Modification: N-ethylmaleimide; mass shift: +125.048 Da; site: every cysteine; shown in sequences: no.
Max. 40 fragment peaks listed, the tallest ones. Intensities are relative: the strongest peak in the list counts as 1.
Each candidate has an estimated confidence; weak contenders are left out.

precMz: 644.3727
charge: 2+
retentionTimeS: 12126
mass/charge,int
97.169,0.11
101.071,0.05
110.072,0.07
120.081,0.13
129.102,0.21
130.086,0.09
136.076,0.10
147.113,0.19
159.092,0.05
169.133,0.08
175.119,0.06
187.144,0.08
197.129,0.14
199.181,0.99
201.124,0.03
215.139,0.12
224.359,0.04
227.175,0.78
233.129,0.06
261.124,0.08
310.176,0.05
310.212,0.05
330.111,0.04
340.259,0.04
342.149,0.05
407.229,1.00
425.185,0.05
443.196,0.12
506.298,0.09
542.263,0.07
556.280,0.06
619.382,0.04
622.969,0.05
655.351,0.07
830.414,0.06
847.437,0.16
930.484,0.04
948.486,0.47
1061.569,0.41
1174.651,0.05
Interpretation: LLITCLVPYK
P(correct): 0.99
Chemical formula: C62H102N12O15S
Precursor mass error: +0.0 ppm
Intensity explained: 90%
Cleavages seen: 9 of 9
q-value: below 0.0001
From protein: Precocious dissociation of sisters 5, isoform A (pds5, A1Z8S6)
Taxon: Drosophila melanogaster
Measured neutral mass: 1286.731 Da
Ion assignments:
- y1-H2O, 129.102
- y1-NH3, 130.086
- immonium Y, 136.076
- y1, 147.113
- VP-CO internal, 169.133
- IT-CO internal, 187.144
- VP internal, 197.129
- a2, 199.181
- IT internal, 215.139
- b2, 227.175
- PY-CO internal, 233.129
- PY internal, 261.124
- y2, 310.176
- LVP internal, 310.212
- TC internal, 330.111
- b3, 340.259
- CL internal, 342.149
- y3, 407.229
- ITC-H2O internal, 425.185
- ITC internal, 443.196
- y4, 506.298
- TCLV internal, 542.263
- LITC internal, 556.280
- y5, 619.382
- y6-NH3, 830.414
- y6, 847.437
- y7-H2O, 930.484
- y7, 948.486
- y8, 1061.569
- y9, 1174.651

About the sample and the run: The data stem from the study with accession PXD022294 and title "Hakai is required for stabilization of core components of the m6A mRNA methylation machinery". Sample source (organism): Drosophila melanogaster. Protease used: trypsin. The peptide ions were fragmented by HCD; the mass spectrometer was Q Exactive Plus.